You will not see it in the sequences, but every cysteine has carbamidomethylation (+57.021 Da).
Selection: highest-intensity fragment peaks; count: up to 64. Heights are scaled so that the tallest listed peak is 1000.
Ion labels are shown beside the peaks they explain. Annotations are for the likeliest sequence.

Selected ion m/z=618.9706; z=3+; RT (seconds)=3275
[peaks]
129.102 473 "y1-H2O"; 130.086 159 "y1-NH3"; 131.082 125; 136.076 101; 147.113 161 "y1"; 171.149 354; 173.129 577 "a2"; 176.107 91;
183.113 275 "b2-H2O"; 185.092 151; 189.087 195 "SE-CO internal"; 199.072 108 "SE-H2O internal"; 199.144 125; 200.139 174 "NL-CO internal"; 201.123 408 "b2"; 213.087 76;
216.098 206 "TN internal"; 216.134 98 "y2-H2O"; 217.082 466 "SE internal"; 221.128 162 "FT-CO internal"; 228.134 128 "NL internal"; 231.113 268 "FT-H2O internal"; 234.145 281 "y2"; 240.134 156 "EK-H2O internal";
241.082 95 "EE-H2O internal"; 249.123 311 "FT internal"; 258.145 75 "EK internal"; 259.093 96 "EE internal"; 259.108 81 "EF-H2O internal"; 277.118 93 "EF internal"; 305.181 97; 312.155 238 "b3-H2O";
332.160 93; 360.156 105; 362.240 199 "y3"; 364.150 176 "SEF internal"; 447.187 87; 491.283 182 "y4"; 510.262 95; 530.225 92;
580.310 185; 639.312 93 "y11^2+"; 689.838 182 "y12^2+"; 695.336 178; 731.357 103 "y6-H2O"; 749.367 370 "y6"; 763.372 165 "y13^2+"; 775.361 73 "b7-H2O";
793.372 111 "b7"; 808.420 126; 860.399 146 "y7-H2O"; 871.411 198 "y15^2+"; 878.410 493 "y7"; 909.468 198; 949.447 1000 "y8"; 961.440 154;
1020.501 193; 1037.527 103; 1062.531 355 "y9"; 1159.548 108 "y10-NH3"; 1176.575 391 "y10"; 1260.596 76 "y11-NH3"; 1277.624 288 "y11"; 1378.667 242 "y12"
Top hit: ISEFTTNLAEEEEKSK, firm, 99%
Modifications: none
Precursor mass error: +0.3 ppm
Explained intensity: 79%
Backbone bonds with an ion: 14 of 15
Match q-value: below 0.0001
Source protein: Myosin-9 (LOC127357124, A0A8C4IEE6)
Organism: Dicentrarchus labrax
Measured neutral mass: 1853.890 Da

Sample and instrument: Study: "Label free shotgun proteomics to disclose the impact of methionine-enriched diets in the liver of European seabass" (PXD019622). Sample: Dicentrarchus labrax. Sample conditions: material: liver; time: 85 days of feeding. The proteins underwent trypsin digestion. Acquisition instrument: Q Exactive.